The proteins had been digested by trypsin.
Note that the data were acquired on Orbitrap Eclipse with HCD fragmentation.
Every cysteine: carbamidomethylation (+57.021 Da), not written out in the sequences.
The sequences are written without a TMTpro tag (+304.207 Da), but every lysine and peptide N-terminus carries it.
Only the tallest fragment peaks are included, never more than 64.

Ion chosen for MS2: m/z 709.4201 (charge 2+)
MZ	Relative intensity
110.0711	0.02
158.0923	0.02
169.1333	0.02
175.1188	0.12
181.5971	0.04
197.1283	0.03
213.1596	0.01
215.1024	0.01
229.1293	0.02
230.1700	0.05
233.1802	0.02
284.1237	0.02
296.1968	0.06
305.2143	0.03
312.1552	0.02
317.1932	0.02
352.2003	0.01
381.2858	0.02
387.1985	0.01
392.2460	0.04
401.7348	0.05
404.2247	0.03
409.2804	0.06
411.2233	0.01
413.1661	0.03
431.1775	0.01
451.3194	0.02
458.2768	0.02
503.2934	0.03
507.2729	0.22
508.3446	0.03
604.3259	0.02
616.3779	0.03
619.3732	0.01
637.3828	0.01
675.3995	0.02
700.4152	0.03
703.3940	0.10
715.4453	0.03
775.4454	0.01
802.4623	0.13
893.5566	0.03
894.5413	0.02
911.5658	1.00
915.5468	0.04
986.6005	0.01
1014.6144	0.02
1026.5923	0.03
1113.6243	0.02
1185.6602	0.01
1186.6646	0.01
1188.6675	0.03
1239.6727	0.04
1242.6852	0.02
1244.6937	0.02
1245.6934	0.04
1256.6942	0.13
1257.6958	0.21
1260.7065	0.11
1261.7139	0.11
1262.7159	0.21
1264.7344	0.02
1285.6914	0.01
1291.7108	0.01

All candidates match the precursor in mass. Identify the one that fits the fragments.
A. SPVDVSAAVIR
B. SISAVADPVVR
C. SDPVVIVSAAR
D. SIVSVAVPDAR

C: SDPVVIVSAAR.

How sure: high
Ion assignments: 175.1188 y1 | 317.1932 y3 | 404.2247 y4 | 503.2934 y5 | 616.3779 y6 | 715.4453 y7 | 911.5658 y9 | 1026.5923 y10 | 392.2460 b1 | 507.2729 b2 | 604.3259 b3 | 703.3940 b4 | 802.4623 b5 | 915.5468 b6 | 1014.6144 b7 | 158.0923 y1-NH3 | 229.1293 y2-NH3 | 387.1985 y4-NH3 | 893.5566 y9-H2O | 894.5413 y9-NH3 | 675.3995 a4 | 700.4152 parent-H2O++ | 169.1333 int(PV-CO) | 197.1283 int(PV) | 213.1596 int(VI) | 296.1968 int(PVV) | 312.1552 int(DPV) | 409.2804 int(PVVI) | 411.2233 int(DPVV) | 305.2143 whole tag